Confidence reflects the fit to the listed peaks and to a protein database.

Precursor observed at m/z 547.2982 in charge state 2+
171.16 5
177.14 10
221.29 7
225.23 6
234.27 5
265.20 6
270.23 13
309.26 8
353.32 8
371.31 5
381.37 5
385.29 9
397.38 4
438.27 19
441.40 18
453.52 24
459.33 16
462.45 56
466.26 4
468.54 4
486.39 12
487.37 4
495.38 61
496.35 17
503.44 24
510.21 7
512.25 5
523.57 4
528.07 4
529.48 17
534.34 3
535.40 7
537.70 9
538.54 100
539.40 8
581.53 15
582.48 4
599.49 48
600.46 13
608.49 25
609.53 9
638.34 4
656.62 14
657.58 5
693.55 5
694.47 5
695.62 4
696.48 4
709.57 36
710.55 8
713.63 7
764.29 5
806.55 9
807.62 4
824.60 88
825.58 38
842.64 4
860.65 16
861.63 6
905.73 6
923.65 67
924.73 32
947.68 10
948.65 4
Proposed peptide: GLVDTLGGFSK
Est. probability: 99%
Mods: none; Chemical formula: C49H80N12O16; Calculated monoisotopic mass: 1092.5815 Da; Precursor mass error: +0.3 ppm; Matched intensity: 78%; Bonds covered: 9 of 10; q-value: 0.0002; Residues whose order the peaks leave open: G1-L2
Identified fragments: 538.54 prec-H2O++, 824.60 y8, 923.65 y9, 495.38 y5, 462.45 y9++, 599.49 b6, 825.58 y8 13C, 709.57 y7, 924.73 y9 13C, 608.49 y6, 453.52 y9-H2O++, 438.27 y4, 496.35 y5 13C, 860.65 b9, 581.53 b6-H2O, 656.62 b7, 270.23 b3, 600.46 b6 13C, 486.39 b5, 947.68 b10, 385.29 b4, 806.55 y8-H2O, 609.53 y6 13C, 710.55 y7 13C, 713.63 b8, 861.63 b9 13C, 171.16 b2, 657.58 b7 13C, 234.27 y2, 381.37 y3, 582.48 b6-H2O 13C, 948.65 b10 13C, 842.64 b9-H2O, 468.54 b5-H2O, 487.37 b5 13C

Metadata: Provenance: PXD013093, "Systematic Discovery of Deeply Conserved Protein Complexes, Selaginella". The sample was obtained from Selaginella moellendorffii. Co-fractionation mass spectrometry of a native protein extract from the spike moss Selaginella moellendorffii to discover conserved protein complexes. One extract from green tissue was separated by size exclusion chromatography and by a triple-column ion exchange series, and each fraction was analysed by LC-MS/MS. Proteins were proteolysed with trypsin. Recorded on Orbitrap Fusion Lumos. Low-resolution MS/MS; allow 0.5 m/z on fragment masses.